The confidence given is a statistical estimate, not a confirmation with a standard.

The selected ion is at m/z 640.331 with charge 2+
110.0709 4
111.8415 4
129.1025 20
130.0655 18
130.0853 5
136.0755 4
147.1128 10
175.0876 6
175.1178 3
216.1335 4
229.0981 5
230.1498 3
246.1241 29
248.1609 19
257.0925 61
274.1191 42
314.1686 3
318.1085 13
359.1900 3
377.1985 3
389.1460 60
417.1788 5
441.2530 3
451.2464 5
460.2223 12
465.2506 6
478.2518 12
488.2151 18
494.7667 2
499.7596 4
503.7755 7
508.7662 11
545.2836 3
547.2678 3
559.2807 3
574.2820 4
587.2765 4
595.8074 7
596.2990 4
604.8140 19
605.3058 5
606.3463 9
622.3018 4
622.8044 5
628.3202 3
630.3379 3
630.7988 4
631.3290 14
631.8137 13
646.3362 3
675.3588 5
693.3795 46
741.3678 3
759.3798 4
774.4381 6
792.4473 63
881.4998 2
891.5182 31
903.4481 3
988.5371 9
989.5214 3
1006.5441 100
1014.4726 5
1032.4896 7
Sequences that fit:
#1 AW[+15.9949]DVVSKTETK (0.90)
PTMs: oxidation on W2
Elemental formula: C56H90N14O20
Backbone bonds with an ion: 9 of 10
Order not fixed by the main ion series: T8-E9
Assignments: 129.1025 [y1-H2O]; 130.0853 [y1-NH3]; 147.1128 [y1]; 216.1335 [SK internal]; 230.1498 [y2-H2O]; 246.1241 [a2]; 248.1609 [y2]; 274.1191 [b2]; 318.1085 [W[+15.9949]D internal]; 359.1900 [y3-H2O]; 389.1460 [b3]; 417.1788 [W[+15.9949]DV internal]; 460.2223 [a4]; 478.2518 [y4]; 488.2151 [b4]; 494.7667 [y9-H2O^2]; 503.7755 [y9^2]; 595.8074 [y10-H2O^2]; 596.2990 [y10-NH3^2]; 604.8140 [y10^2]; 606.3463 [y5]; 631.3290 [parent-H2O^2]; 631.8137 [parent-NH3^2]; 693.3795 [y6]; 774.4381 [y7-H2O]; 792.4473 [y7]; 891.5182 [y8]; 988.5371 [y9-H2O]; 989.5214 [y9-NH3]; 1006.5441 [y9]

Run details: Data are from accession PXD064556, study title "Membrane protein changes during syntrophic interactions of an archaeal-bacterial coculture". The study covers Nitratidesulfovibrio vulgaris str. Hildenborough and Methanococcus maripaludis S2. Sample details: treatment: monoculture; material: whole cells; medium: CCMA medium, anaerobic, 37 °C; time: stationary phase. Proteolytic enzyme: trypsin. Instrument: Orbitrap Exploris 480, HCD.